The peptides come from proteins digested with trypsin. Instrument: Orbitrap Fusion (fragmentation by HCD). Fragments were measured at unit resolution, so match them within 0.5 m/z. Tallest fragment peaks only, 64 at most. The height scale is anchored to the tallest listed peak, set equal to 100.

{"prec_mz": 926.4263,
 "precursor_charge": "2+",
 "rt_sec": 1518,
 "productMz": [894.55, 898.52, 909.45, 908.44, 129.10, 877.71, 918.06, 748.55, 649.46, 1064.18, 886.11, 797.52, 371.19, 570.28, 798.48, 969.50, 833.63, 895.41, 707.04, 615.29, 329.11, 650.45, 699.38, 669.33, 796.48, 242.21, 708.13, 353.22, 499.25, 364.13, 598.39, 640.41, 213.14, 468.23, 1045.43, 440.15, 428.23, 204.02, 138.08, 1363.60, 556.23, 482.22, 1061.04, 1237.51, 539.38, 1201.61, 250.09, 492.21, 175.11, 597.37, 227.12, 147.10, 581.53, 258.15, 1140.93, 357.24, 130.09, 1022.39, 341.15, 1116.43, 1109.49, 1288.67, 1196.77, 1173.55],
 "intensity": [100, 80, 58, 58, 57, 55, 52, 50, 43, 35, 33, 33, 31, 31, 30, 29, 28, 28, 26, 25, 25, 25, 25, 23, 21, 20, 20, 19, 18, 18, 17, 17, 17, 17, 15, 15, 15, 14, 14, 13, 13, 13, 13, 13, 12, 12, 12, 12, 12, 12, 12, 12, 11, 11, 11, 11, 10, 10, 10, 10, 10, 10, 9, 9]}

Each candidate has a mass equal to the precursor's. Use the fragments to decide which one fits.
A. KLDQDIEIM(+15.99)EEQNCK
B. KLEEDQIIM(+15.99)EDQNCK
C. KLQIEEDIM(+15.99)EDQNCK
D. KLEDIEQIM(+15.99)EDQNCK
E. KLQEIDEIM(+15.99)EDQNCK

Which one? B, KLEEDQIIM(+15.99)EDQNCK. Count of matched b and y ions: 8 for A, 12 for B, 9 for C, 9 for D and 9 for E.

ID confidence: 99%
Peaks accounted for: y1 at 147.10, y2 at 250.09, y3 at 364.13, y4 at 492.21, y9 at 1109.49, y10 at 1237.51, b2 at 242.21, b3 at 371.19, b5 at 615.29, b8 at 969.50, b9 at 1116.43, y1-H2O at 129.10, b3-H2O at 353.22, b4-H2O at 482.22, b5-H2O at 597.37, b5-NH3 at 598.39